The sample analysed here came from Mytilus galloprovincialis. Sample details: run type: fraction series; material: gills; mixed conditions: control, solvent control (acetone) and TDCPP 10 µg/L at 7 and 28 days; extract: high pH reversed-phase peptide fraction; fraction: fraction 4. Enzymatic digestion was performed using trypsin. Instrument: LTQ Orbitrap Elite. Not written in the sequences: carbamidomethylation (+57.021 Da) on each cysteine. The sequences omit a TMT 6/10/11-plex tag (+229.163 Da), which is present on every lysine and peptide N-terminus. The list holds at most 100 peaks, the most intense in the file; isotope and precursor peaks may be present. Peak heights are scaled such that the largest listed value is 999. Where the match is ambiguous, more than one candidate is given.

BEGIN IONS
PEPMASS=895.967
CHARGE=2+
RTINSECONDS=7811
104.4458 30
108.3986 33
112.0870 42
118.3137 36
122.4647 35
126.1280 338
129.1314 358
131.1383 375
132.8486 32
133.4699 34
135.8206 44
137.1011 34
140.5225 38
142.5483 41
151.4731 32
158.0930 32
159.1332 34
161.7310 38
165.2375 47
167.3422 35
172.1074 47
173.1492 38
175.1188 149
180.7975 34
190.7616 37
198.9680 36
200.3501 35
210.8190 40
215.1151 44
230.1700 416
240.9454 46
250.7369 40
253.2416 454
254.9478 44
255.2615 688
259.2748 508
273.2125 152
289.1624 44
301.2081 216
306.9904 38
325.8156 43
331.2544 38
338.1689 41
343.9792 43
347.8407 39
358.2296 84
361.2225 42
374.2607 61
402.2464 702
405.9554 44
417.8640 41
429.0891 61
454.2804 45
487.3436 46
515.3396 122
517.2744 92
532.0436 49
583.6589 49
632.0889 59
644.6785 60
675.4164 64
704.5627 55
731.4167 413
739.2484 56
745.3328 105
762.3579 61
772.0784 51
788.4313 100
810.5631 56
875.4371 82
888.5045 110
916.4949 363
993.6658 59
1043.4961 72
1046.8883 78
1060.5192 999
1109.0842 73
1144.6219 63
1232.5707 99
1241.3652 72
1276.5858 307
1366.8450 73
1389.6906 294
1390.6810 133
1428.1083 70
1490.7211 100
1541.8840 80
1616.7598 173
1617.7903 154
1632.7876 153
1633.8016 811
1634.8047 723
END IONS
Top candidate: ATLTDGQINMDIGGR, 99%
Modified residues: only the fixed ones
Elemental formula: C71[13C]4H128N21[15N]O26S
Cleavages seen: 10 of 14
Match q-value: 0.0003
Annotated peaks: 175.1188 y1+; 289.1624 y3+; 402.2464 y4+; 517.2744 y5+; 762.3579 y7+; 875.4371 y8+; 1060.5192 y10+; 1276.5858 y12+; 1490.7211 y14+; 301.2081 b1+; 515.3396 b3+; 731.4167 b5+; 788.4313 b6+; 916.4949 b7+; 1389.6906 b11+; 158.0930 y1-NH3+; 215.1151 y2-NH3+; 745.3328 y7-NH3+; 1043.4961 y10-NH3+; 273.2125 a1+; 374.2607 a2+; 487.3436 a3+; 888.5045 a7+; 112.0870 R-NH3 immonium; 230.1700 whole tag; 126.1280 reporter ion; 129.1314 reporter ion; 131.1383 reporter ion